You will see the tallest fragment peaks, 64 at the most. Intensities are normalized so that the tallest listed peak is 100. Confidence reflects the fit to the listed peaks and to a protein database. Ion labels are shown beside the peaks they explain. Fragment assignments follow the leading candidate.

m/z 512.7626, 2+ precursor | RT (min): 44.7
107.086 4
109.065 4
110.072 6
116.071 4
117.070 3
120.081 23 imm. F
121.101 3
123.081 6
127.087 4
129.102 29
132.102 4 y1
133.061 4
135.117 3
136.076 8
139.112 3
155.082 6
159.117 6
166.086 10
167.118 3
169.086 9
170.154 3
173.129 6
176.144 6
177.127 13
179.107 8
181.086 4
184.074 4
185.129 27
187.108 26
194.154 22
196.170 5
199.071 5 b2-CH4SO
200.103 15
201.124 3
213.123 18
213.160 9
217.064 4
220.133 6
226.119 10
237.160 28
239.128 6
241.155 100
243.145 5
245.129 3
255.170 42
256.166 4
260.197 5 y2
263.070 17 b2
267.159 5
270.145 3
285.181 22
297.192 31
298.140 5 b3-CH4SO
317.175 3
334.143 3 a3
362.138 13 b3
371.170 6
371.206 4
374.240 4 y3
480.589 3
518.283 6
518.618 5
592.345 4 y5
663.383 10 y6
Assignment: M[Oxidation]DVAAFNKI
Confidence: highly likely, 90%
Close rivals: none found
PTMs: oxidation on M1
Bonds covered: 6 of 8
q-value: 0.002
Neutral mass: 1023.511 Da

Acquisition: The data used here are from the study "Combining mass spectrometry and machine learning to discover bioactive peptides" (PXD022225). The sample comes from Mus musculus. Peptidome map of seven metabolically active mouse tissues (liver, muscle, ileum, brain, pancreas, epididymal and subcutaneous fat) from four diabetes-research mouse groups: leptin receptor-deficient db/db versus db/+ on C57BL/KS, and C57BL/6J on low-fat versus high-fat diet, with 12 animals per group. The data were used to train a machine learning model that ranks candidate bioactive peptides, some of which were then tested for function. The sample: material: brain; strain: C57BL/KS; genotype: Lepr db/+; health: lean control; time: age 15 weeks. These are peptides measured without any protease digest. Frag. method: HCD.